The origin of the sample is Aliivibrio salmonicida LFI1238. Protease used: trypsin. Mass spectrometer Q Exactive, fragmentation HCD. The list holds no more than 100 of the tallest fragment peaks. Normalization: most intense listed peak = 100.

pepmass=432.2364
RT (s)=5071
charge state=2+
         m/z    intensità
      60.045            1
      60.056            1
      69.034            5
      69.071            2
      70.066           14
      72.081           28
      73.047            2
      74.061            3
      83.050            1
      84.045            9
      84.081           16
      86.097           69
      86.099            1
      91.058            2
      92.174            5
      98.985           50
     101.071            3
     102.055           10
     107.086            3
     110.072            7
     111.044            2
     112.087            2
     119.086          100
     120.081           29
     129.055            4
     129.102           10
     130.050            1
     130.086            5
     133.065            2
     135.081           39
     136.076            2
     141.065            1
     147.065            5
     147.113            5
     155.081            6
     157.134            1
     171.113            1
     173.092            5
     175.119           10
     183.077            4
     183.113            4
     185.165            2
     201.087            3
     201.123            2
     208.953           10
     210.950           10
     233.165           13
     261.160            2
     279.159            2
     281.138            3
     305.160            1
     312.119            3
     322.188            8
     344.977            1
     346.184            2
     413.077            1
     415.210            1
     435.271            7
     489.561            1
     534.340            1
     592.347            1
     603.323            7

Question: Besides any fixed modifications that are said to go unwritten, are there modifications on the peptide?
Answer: No, there is none to report.

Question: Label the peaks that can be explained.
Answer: imm V = 72.081 | imm E-H2O = 84.045 | imm L/I = 86.097 | a1 = 102.055 | imm R-NH3 = 112.087 | imm F = 120.081 | a2 = 173.092 | y1 = 175.119 | b2-H2O = 183.077 | b2 = 201.087 | y2-NH3 = 305.160 | b3-H2O = 312.119 | y2 = 322.188 | y3 = 435.271 | y4 = 534.340

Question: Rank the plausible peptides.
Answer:
1. EAEVIFR - 0.99

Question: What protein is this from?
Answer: ATP phosphoribosyltransferase (hisG, B6EJ87), residues 183 to 189.

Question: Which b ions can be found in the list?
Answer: b2.

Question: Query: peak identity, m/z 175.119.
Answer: m/z 175.119 is labelled y1, which refers to the last residue (R), charge 1+.